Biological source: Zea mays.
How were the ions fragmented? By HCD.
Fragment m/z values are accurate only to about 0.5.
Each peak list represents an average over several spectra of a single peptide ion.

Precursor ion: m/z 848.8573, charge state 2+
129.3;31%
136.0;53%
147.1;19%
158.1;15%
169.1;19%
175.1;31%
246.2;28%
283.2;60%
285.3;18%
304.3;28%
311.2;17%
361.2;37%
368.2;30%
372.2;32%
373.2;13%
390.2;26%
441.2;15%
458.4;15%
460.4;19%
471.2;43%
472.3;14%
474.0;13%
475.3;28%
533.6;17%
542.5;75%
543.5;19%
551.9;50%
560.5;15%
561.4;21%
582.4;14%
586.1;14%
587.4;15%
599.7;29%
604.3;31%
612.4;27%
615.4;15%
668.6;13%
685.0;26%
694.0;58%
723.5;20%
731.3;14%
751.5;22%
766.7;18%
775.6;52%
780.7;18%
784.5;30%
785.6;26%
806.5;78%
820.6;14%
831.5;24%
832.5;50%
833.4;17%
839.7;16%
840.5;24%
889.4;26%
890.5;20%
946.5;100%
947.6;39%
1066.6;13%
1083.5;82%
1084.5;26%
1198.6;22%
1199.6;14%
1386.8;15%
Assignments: y1 = 175.1, y2 = 361.2, y3 = 475.3, y4 = 612.4, y6 = 832.5, y7 = 889.4, y8 = 946.5, y8^2 = 474.0, y9 = 1083.5, y9^2 = 542.5, y10 = 1198.6, y12 = 1386.8, y12^2 = 694.0, y13^2 = 775.6, b2 = 311.2, b3 = 368.2, y1-NH3 = 158.1, y12-H2O^2 = 685.0, a2 = 283.2, a4 = 471.2, precursor-H2O^2 = 839.7, immonium Y = 136.0, y6 13C = 833.4, y8 13C = 947.6, y9 13C = 1084.5, y10 13C = 1199.6
Leading candidate: FYGMDHGGGYHNWR, near certain, 99%
Modified residues: none
Molecular formula: C77H97N23O20S
Intensity explained: 53%
Stretches of unproven order: G9-Y10